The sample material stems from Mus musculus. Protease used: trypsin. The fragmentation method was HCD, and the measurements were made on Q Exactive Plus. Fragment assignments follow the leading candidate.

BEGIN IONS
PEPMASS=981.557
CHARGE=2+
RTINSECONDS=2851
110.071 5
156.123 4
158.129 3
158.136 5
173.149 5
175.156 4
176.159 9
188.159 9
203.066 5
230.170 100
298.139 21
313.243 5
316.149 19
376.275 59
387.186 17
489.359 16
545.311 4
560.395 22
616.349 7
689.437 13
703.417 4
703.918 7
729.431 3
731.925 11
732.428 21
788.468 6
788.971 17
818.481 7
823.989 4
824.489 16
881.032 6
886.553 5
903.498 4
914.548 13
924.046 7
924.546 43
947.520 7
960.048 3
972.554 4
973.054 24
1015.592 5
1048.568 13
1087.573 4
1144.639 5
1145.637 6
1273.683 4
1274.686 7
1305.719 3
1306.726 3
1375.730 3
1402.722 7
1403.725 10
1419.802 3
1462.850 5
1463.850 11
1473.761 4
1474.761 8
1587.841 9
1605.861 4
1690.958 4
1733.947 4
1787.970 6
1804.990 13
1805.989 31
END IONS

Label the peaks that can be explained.
376.275 = y1 +K[TMT6plex], 489.359 = y2 +L, 560.395 = y3 +A, 689.437 = y4 +E, 818.481 = y5 +E, 947.520 = y6 +E, 1048.568 = y7 +T, 703.417 = y8^2 +K[TMT6plex], 1462.850 = y9 +G, 731.925 = y9^2, 788.468 = y10^2 +L, 823.989 = y11^2 +A, 924.046 = y13^2 +SL, 203.066 = b2 +DS, 316.149 = b3 +L, 387.186 = b4 +A, 914.548 = b7 +LGK[TMT6plex], 1015.592 = b8 +T, 1144.639 = b9 +E, 1273.683 = b10 +E, 1402.722 = b11 +E, 1473.761 = b12 +A, 298.139 = b3-H2O, 886.553 = a7, 972.554 = parent-H2O^2, 973.054 = parent-NH3^2, 230.170 = intact tag, 1145.637 = b9 M+1, 1274.686 = b10 M+1, 1403.725 = b11 M+1

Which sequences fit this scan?
DSLALGK[TMT6plex]TEEEALK[TMT6plex] (prob. 0.99)

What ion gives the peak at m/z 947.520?
Ion y6 is the peak at m/z 947.520: the last 6 residues (EEEALK), charge 1+.